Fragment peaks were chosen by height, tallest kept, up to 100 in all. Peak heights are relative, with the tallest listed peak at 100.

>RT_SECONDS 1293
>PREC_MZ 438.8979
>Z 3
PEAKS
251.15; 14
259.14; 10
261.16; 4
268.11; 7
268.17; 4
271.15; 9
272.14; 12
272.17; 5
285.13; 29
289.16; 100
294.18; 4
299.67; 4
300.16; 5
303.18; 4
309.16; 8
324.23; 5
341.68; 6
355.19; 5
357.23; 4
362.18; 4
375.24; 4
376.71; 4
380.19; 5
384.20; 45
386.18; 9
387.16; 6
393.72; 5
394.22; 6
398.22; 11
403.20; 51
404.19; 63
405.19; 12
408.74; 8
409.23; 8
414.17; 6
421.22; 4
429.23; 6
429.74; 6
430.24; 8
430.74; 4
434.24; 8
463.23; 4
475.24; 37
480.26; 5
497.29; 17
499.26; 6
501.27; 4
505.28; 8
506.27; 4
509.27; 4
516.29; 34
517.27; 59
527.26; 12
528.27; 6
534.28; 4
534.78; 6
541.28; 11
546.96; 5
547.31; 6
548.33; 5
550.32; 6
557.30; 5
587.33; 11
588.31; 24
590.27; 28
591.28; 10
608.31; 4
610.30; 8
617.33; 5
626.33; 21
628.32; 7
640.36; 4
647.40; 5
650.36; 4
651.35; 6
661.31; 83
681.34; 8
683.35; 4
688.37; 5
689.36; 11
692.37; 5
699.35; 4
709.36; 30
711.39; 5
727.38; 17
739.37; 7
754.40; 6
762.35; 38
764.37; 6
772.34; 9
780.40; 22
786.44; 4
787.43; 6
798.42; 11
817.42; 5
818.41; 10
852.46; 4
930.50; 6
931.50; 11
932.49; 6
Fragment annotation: 289.16: y2, 404.19: y3, 517.27: y4, 259.14: y4^2, 588.31: y5, 689.36: y6, 818.41: y7, 931.50: y8, 534.78: y9^2, 608.31: y10^2, 384.20: b3, 497.29: b4, 626.33: b5, 727.38: b6, 798.42: b7, 272.14: y2-17, 386.18: y3-18, 387.16: y3-17, 499.26: y4-18, 709.36: b6-18, 355.19: b6-18^2, 780.40: b7-18, 300.16: int ALN[Deamidated], 362.18: int HIE-18, 380.19: int HIE, 398.22: int FHI
Likeliest peptide: VFHIETALN[Deamidated]NR, very high
Chemical formula: C58H91N17O18 | Precursor error: -0.7 ppm | Matched intensity: 43% | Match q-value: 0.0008

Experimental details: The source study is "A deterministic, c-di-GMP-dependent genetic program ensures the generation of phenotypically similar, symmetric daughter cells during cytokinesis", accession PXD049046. The origin of the sample is Myxococcus xanthus. Sample details: material: cells; treatment: biotin 100 µM and cephalexin 35 µg/ml; time: 4 h; medium: 1% CTT liquid medium; extract: streptavidin enrichment of biotinylated proteins, on-bead tryptic digest. The enzyme used for digestion was trypsin. Instrument = Orbitrap Exploris 480; fragmentation = HCD.